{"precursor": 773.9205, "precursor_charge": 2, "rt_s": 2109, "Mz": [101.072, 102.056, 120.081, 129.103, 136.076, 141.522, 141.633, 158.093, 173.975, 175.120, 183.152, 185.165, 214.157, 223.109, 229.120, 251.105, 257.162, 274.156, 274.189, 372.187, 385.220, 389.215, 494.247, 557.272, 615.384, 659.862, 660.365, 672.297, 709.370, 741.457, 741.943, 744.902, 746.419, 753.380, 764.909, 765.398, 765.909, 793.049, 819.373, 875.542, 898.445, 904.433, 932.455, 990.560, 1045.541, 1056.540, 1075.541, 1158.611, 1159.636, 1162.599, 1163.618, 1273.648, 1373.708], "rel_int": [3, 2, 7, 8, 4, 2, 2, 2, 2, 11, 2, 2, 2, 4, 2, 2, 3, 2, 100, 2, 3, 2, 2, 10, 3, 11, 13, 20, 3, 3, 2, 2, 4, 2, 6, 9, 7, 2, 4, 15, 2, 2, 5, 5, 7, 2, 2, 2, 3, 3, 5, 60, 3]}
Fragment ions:
* 274.19 = y2
* 1273.65 = b11
* 672.30 = b6
* 875.54 = y7
* 660.37 = y11++ isotope
* 175.12 = y1
* 659.86 = y11++
* 557.27 = b5
* 765.40 = p-NH3++
* 1045.54 = b9
* 120.08 = Imm-F
* 764.91 = p-H2O++
* 932.46 = b8
* 990.56 = y8
* 819.37 = b7
* 385.22 = b3
* 615.38 = y5
* 1162.60 = y10
* 257.16 = y2-NH3
* 158.09 = y1-NH3
* 372.19 = y3-NH3
* 1158.61 = b10
* 389.22 = y3
* 229.12 = b2
Possible sequences:
- LDRGDDFILLDVR: very strong, 99%
Mods: none
Elemental formula: C68H111N19O22
Precursor error: +7.3 ppm
Intensity explained: 79%
Backbone bonds with an ion: 10 of 12
Source protein: NADPH-dependent 2,4-dienoyl-CoA reductase, sulfur reductase (SAMN02745219_01747, A0A1M6GIJ0)
Protein positions: 471-483
Neutral mass: 1545.826 Da
Order not shown by the fragments: L1-D2, G4-D5

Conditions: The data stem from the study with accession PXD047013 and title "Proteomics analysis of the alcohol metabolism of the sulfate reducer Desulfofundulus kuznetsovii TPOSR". Sample: Desulfofundulus sp. TPOSR. Sample details: strain: TPOSR (DSM 110707); genome: GCF_011393055.1; material: cells; treatment: lactate (20 mM) as electron donor; time: mid-exponential phase. Protease for the digest: trypsin. Which instrument and fragmentation? Orbitrap Exploris 480 and HCD.